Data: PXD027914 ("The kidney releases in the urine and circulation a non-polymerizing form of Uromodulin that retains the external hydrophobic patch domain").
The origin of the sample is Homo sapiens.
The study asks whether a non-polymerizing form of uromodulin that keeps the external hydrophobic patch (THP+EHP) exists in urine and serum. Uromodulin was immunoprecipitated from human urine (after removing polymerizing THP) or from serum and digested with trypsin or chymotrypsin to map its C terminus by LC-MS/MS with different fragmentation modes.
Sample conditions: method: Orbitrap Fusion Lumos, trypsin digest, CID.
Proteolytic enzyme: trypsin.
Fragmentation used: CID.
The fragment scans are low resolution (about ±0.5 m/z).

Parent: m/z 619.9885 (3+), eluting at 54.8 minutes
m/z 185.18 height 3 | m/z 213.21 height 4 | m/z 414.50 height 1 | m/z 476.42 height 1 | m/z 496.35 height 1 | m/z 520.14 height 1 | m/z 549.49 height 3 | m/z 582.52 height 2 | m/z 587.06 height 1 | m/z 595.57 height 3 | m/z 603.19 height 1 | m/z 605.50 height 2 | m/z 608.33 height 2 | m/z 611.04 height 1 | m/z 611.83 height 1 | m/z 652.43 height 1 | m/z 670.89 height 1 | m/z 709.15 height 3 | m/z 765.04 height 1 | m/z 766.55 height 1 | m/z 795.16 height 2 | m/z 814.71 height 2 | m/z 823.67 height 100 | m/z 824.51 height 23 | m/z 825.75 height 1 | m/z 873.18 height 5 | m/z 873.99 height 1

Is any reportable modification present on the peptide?
Yes, list trioxidation on C8.

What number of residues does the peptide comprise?
It contains 17 residues.

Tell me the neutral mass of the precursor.
Taking the proton mass 1.00728 off the m/z and then multiplying by 3 gives 1856.944 Da.

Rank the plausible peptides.
LVGGDNLC[Trioxidation]SGRLEVLHK - very likely

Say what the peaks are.
823.67: y15²⁺ | 873.18: y16²⁺ | 213.21: b2 | 185.18: a2 | 595.57: y10²⁺ | 549.49: y15³⁺ | 709.15: y12²⁺ | 582.52: y16³⁺ | 795.16: y14²⁺

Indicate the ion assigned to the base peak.
What appears at m/z 823.67 is y15²⁺, namely the last 15 residues (GGDNLCSGRLEVLHK), charge 2+.

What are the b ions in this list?
b2.

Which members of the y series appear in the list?
y10, y12, y14, y15 and y16.

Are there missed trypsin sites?
Uncut after R11; total 1.